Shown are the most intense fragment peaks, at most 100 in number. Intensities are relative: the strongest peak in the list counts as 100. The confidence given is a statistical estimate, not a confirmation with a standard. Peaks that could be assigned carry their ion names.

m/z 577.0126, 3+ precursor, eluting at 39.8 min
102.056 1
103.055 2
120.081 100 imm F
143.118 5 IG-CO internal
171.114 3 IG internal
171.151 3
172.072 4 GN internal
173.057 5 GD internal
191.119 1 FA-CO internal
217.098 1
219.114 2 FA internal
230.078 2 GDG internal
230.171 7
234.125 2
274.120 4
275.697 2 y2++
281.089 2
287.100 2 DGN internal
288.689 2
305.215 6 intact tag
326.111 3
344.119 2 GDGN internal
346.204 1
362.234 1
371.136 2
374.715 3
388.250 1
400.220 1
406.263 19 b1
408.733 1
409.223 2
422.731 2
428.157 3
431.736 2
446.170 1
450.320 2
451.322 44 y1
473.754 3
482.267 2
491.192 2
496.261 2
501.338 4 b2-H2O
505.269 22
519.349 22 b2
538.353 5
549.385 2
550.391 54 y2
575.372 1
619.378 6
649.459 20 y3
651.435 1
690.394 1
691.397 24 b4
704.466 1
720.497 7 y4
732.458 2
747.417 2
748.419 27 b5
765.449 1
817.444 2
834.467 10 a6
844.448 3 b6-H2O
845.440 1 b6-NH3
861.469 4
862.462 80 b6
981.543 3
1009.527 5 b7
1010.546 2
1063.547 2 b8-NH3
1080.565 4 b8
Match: [+304.2071]-TIGDGNFAVVK[+304.2071] (0.99)
PTMs: a TMTpro tag on the N-terminus and a TMTpro tag on K11; Molecular formula: C66[13C]14H131N15[15N]4O22; Error: +5.3 ppm; Bond coverage: 9 of 10; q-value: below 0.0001; Protein: Serine/threonine-protein kinase DCLK1 (Dclk1, Q9JLM8); Position in protein: 411-421; Measured neutral mass: 1728.016 Da; Residues whose order the peaks leave open: G3-D4

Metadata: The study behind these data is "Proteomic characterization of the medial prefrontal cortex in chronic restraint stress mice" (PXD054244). Species of origin: Mus musculus. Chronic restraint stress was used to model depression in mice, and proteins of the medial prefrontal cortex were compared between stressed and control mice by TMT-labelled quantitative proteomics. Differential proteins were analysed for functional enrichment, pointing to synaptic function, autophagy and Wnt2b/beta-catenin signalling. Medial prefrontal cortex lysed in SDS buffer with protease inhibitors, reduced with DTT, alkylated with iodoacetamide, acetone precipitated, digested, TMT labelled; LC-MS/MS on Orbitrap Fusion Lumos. Experimental condition: material: medial prefrontal cortex. Digestion: trypsin. Spectra from Orbitrap Fusion Lumos.